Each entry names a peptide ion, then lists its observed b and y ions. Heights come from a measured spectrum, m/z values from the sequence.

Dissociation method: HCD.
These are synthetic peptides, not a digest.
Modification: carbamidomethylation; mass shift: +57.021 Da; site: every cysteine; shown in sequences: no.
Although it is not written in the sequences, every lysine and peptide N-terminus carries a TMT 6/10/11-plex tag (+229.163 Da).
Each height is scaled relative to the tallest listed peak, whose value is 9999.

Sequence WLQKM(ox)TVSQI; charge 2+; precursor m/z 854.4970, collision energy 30
- 260.160, 500 = y2
- 347.193, 1000 = y3
- 416.250, 4399 = b1
- 529.334, 3100 = b2
- 581.346, 1100 = b5 2+
- 631.870, 4099 = b6 2+
- 657.392, 1999 = b3
- 681.404, 9999 = b7 2+
- 724.920, 4799 = b8 2+
- 788.950, 9599 = b9 2+
- 1014.650, 800 = b4
- 1051.602, 400 = y7
- 1179.661, 700 = y8
- 1292.745, 700 = y9

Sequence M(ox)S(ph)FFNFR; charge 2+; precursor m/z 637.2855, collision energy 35
- 175.119, 9999 = y1
- 322.187, 4899 = y2
- 377.206, 1999 = b1
- 436.230, 3601 = y3
- 544.204, 700 = b2
- 583.299, 3798 = y4
- 730.367, 9198 = y5
- 897.365, 1100 = y6
- 952.384, 1100 = b5

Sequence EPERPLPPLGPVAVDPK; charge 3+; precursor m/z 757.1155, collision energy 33
- 237.168, 100 = y2 2+
- 359.213, 1300 = b1
- 371.208, 200 = b4 2+
- 376.276, 500 = y1
- 473.328, 9999 = y2
- 476.277, 300 = b6 2+
- 477.795, 200 = y7 2+
- 524.803, 400 = b7 2+
- 573.329, 400 = b8 2+
- 585.308, 200 = b3
- 588.355, 700 = y3
- 629.871, 500 = b9 2+
- 658.382, 700 = b10 2+
- 659.900, 600 = y11 2+
- 687.424, 400 = y4
- 706.909, 300 = b11 2+
- 741.409, 100 = b4
- 756.443, 1100 = b12 2+
- 758.461, 600 = y5
- 791.961, 1400 = b13 2+
- 841.496, 600 = b14 2+
- 843.019, 100 = y14 2+
- 857.529, 100 = y6
- 899.009, 6401 = b15 2+
- 951.546, 300 = b6
- 954.582, 200 = y7
- 956.067, 700 = y16 2+
- 1011.604, 200 = y8
- 1258.736, 200 = b9
- 1315.757, 300 = b10
- 1318.793, 100 = y11
- 1797.011, 100 = b15

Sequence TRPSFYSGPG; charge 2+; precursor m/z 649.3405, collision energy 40
- 173.092, 9999 = y2
- 230.114, 3501 = y3
- 317.146, 500 = y4
- 331.218, 800 = b1
- 409.740, 700 = b5 2+
- 487.319, 900 = b2
- 491.271, 1000 = b6 2+
- 534.787, 800 = b7 2+
- 563.298, 900 = b8 2+
- 611.825, 500 = b9 2+
- 671.404, 300 = b4
- 811.362, 1100 = y8
- 818.472, 800 = b5
- 967.463, 600 = y9
- 981.536, 500 = b6
- 1125.589, 1300 = b8

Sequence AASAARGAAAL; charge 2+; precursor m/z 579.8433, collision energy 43
- 132.102, 3601 = y1
- 203.139, 4199 = y2
- 274.176, 200 = y3
- 301.207, 6201 = b1
- 372.244, 3798 = b2
- 379.230, 4199 = b6 2+
- 402.235, 200 = y5
- 407.740, 1000 = b7 2+
- 443.259, 1600 = b8 2+
- 459.276, 4199 = b3
- 478.777, 2600 = b9 2+
- 514.296, 1999 = b10 2+
- 530.314, 9999 = b4
- 558.336, 1400 = y6
- 601.351, 7001 = b5
- 629.373, 1000 = y7
- 700.410, 1800 = y8
- 787.442, 2800 = y9
- 858.479, 4199 = y10

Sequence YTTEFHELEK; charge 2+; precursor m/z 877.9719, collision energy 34
- 376.276, 9999 = y1
- 393.234, 5097 = b1
- 494.281, 3601 = b2
- 505.318, 4699 = y2
- 618.402, 6498 = y3
- 724.371, 8197 = b4
- 747.445, 5200 = y4
- 871.440, 6801 = b5
- 884.504, 6601 = y5
- 1008.499, 5000 = b6
- 1031.572, 4499 = y6
- 1137.541, 5497 = b7
- 1261.663, 3501 = y8
- 1362.710, 3999 = y9
- 1379.668, 3100 = b9

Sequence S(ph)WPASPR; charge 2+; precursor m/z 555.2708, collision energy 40
- 175.119, 4899 = y1
- 264.150, 700 = y5 2+
- 272.172, 5400 = y2
- 359.204, 1500 = y3
- 397.169, 4499 = b1
- 430.241, 1100 = y4
- 527.294, 9999 = y5
- 583.248, 500 = b2
- 680.301, 100 = b3
- 713.373, 4899 = y6
- 751.338, 500 = b4